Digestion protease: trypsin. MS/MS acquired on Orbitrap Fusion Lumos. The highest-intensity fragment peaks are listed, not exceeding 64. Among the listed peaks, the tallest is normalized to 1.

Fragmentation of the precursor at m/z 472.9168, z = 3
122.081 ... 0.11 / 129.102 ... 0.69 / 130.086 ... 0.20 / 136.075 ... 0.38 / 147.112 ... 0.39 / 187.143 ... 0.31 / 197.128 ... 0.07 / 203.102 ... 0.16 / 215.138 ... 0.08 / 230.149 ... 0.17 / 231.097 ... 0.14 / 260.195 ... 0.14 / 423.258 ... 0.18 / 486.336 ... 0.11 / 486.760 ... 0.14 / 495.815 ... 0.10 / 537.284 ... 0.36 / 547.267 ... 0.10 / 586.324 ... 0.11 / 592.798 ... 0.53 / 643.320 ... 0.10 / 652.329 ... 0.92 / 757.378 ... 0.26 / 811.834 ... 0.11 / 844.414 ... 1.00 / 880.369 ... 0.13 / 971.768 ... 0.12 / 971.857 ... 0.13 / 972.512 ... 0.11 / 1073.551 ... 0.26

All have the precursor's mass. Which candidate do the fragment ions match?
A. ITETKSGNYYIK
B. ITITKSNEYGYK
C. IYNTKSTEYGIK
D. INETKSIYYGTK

A; ITETKSGNYYIK. Count of matched b and y ions: 12 for A, 3 for B, 3 for C and 3 for D.

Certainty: confident, 99%
Ions assigned:
y1-H2O: 129.102
y1-NH3: 130.086
immonium Y: 136.075
y1: 147.112
a2: 187.143
b2-H2O: 197.128
internal TE-CO: 203.102
b2: 215.138
internal TK: 230.149
internal TE: 231.097
y2: 260.195
y3: 423.258
y8++: 486.760
y9++: 537.284
y4: 586.324
y10-H2O++: 592.798
b6-NH3: 643.320
y11++: 652.329
y6: 757.378
y7: 844.414
y8: 972.512
y9: 1073.551